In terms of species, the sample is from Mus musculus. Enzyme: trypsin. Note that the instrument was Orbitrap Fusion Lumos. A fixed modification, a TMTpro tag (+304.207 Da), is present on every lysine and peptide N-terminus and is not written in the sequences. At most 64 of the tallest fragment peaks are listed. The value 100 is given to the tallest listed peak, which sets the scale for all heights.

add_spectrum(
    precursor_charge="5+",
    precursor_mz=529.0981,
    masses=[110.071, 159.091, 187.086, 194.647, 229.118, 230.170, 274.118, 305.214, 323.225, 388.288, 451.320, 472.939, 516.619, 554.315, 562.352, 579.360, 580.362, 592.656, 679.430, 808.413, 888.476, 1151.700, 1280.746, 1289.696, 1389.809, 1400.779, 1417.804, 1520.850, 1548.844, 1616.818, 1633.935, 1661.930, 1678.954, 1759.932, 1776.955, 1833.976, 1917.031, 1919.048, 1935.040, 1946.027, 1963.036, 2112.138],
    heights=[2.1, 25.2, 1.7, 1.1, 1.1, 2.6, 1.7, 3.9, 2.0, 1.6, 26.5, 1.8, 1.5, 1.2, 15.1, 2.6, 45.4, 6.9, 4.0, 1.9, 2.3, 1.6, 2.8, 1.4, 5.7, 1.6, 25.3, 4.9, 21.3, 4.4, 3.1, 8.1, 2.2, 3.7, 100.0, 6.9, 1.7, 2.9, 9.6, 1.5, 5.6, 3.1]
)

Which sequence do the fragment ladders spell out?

In neutral form, the 5+ precursor at m/z 529.0981 has a mass of 2640.454 Da.

From a start of water plus a proton (19.018), the y ions read from the C-terminal end:
y1 451.320: +432.302 = K(+304.21)
y2 580.362: +129.042 = E
y3 679.430: +99.068 = V
Subtract the last y ion from the whole peptide (MH+): 1962.03 = an unresolved gap

With a proton (1.007) as the starting point, the b ladder from the N-terminus reads:
b? 1151.700: +1150.693 = an unresolved gap
b? 1280.746: +129.046 = E
b? 1417.804: +137.058 = H
b? 1548.844: +131.040 = M
b? 1661.930: +113.086 = L/I
b? 1776.955: +115.025 = D
b? 1963.036: +186.081 = W
Subtracting water and the last b ion from MH+: 660.41 = an unresolved gap

Reading, N- to C-terminus: [gap 1150.693]EHMLDWVEK (unresolved stretches are given as masses). Read L as L or I.

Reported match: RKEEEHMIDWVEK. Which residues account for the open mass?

1150.693: [TMTpro]-RK[TMTpro]EE, 1150.696 by calculation
Calculated mass 2640.452 Da; observed 2640.454 Da.

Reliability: near certain, 99%
What each peak is: [(110.071, "immonium H"), (159.091, "immonium W"), (229.118, "int ID"), (305.214, "tag ion"), (451.320, "y1"), (562.352, "y2-H2O"), (580.362, "y2"), (679.430, "y3"), (1151.700, "b4"), (1280.746, "b5"), (1389.809, "a6"), (1400.779, "b6-NH3"), (1417.804, "b6"), (1520.850, "a7"), (1548.844, "b7"), (1633.935, "a8"), (1661.930, "b8"), (1759.932, "b9-NH3"), (1776.955, "b9"), (1935.040, "a10"), (1963.036, "b10")]